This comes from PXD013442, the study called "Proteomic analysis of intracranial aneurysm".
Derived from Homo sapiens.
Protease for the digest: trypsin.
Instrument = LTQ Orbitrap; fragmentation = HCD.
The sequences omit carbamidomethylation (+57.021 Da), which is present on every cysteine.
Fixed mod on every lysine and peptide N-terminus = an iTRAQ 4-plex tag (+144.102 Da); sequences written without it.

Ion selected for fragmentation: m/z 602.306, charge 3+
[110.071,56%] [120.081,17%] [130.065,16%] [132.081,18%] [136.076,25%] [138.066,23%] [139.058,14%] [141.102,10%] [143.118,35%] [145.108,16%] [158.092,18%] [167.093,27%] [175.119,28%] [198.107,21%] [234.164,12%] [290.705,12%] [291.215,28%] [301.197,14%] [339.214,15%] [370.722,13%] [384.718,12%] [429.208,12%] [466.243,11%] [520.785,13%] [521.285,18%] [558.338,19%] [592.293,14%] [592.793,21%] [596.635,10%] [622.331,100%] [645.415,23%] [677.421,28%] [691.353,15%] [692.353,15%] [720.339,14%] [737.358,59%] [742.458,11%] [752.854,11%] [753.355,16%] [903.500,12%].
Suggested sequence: RPPLCYHN[+0.9840]GVQYR
Certainty: firm
Molecular formula: C77[13C]3H121N24[15N]O21S
Bonds covered: 6 of 12
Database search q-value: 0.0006
Protein match: Thrombospondin-1 (THBS1, P07996)
Order not fixed by the main ion series: P2-C5, Y6-H7, G9-V10, Q11-Y12
Labelled peaks:
y1 175.119
y3 466.243
y5 622.331
y6 737.358
y12(2+) 752.854
b5(2+) 384.718
b8(2+) 592.293
y1-NH3 158.092
prec-NH3(3+) 596.635
Imm-H 110.071
Imm-Y 136.076
tag ion 145.108
y12(2+) iso1 753.355